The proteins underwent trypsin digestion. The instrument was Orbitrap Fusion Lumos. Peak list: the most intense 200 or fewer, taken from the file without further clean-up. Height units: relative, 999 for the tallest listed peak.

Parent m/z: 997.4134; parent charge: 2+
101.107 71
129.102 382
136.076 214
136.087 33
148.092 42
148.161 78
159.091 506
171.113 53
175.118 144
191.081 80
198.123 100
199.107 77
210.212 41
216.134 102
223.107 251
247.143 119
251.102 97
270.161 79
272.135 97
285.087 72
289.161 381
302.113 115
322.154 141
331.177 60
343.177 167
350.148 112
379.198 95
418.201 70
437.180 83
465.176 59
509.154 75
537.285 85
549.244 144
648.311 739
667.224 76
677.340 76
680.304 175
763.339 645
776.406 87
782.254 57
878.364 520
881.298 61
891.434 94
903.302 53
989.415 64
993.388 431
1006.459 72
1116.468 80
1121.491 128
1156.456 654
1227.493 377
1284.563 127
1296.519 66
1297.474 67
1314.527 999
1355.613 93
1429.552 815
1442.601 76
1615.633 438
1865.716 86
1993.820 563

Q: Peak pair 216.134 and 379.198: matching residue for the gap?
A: The spacing of 163.064 matches tyrosine (Y), whose residue mass is 163.063.

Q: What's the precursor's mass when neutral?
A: Evaluating 2 × (m/z − 1.00728) gives 1992.812 Da.

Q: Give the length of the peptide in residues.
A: Residue count: 16.

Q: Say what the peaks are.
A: 175.118 is y1; 289.161 is y2; 418.201 is y3; 549.244 is y4; 648.311 is y5; 763.339 is y6; 878.364 is y7; 993.388 is y8; 1156.456 is y9; 1227.493 is y10; 1314.527 is y11; 1429.552 is y12; 1615.633 is y13; 1865.716 is y15; 216.134 is b2; 379.198 is b3; 680.304 is b5; 1116.468 is b9; 272.135 is y2-NH3; 1296.519 is y11-H2O; 198.123 is b2-H2O; 199.107 is b2-NH3; 101.107 is a1; 1993.820 is precursor; 223.107 is SY-CO internal; 251.102 is SY internal; 302.113 is WD internal; 322.154 is YW-CO internal; 350.148 is YW internal; 437.180 is SYW internal; 465.176 is YWD internal; 509.154 is YDDD internal; 136.076 is imm. Y; 159.091 is imm. W

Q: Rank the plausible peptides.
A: {"KSYWDSAYDDDVMENR": "very strong"}

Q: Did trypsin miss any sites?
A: Total missed: 1 (after K1).

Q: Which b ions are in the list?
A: b2, b3, b5 and b9.